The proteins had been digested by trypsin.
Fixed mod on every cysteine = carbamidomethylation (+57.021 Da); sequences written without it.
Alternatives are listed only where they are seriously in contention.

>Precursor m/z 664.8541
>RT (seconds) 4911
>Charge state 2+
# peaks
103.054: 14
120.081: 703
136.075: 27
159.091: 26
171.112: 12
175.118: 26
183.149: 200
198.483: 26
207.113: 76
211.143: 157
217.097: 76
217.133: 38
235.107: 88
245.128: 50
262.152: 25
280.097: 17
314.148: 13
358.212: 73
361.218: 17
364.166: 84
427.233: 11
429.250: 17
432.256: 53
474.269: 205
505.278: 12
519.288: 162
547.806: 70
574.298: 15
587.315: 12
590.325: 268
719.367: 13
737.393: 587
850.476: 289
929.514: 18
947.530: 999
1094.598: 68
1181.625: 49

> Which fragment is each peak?
y1 +R 175.118; y2 +S 262.152; y3 +V 361.218; y4 +A 432.256; y5 +S 519.288; y6 +A 590.325; y7 +F 737.393; y8 +L 850.476; y9 +P 947.530; y9++ 474.269; y10 +F 1094.598; y10++ 547.806; y11 +S 1181.625; b2 +FS 235.107; y9-H2O 929.514; b2-H2O 217.097; b3-H2O 364.166; b5-H2O 574.298; a2 207.113; internal-AV 171.112; internal-PL-CO 183.149; internal-PL 211.143; internal-FP-CO 217.133; internal-FP 245.128; internal-FPL 358.212; internal-PLFA 429.250; internal-FPLF 505.278; internal-PLFASA 587.315; imm. F 120.081

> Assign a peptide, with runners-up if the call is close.
FSFPLFASAVSR (99%)

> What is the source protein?
D-serine dehydratase-like domain-containing protein (SMACR_05804, A0A8S8ZMR6), residues 119 to 130.

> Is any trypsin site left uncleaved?
Zero missed sites.

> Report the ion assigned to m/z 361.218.
m/z 361.218 is y3: the last 3 residues (VSR), charge 1+.

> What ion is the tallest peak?
m/z 947.530 is identified as y9, representing the last 9 residues (PLFASAVSR), charge 1+.